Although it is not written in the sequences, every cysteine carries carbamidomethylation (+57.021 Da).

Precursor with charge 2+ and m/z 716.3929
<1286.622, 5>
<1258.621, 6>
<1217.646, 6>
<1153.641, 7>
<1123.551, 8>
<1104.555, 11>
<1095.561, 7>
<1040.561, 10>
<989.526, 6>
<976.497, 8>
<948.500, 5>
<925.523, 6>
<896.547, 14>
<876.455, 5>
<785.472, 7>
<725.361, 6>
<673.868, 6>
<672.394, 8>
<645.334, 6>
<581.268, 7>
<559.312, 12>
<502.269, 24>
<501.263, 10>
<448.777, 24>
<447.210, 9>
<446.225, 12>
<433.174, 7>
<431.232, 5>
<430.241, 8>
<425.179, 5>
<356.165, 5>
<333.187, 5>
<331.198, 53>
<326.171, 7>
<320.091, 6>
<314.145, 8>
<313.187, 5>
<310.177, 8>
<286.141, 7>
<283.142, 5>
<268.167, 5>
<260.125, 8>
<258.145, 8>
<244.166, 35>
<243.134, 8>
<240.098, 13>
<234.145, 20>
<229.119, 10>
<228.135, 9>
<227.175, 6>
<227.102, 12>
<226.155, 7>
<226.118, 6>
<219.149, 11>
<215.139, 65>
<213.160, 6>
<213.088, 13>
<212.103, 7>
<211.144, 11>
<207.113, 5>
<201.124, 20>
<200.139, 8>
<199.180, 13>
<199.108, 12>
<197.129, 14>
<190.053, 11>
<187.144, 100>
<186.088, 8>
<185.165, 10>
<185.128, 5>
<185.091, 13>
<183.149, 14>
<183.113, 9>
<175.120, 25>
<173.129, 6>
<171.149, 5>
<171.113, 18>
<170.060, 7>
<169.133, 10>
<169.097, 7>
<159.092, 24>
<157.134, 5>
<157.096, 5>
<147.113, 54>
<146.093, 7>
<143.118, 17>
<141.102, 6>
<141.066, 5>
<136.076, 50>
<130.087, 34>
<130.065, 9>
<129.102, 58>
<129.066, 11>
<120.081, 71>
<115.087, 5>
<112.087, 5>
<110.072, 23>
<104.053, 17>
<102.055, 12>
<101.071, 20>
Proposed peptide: TLLDGM[Oxidation]LILDPSK
Reliability: 99%
Modifications: oxidation on M6
Calculated monoisotopic mass: 1430.7691 Da
Observed mass: 1430.771 Da
Peak annotations: immonium M at 104.053; y1-H2O at 129.102; y1-NH3 at 130.087; y1 at 147.113; a2 at 187.144; b2-H2O at 197.129; b2 at 215.139; y2 at 234.145; LDG internal at 286.141; y3-H2O at 313.187; DGM[Oxidation] internal at 320.091; LDP internal at 326.171; y3 at 331.198; GM[Oxidation]LI internal at 431.232; LDGM[Oxidation] internal at 433.174; y4 at 446.225; y5 at 559.312; y6 at 672.394; y7 at 785.472; y9 at 989.526; y10-CH4SO at 1040.561; y10 at 1104.555; y11-CH4SO at 1153.641; y11 at 1217.646

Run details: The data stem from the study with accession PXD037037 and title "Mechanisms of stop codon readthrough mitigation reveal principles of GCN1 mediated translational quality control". Species listed for the study: Caenorhabditis elegans and Homo sapiens. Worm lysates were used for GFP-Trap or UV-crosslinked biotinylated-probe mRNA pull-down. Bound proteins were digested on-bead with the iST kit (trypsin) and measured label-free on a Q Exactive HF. Proteolytic enzyme: trypsin. These are HCD spectra acquired on Q Exactive HF.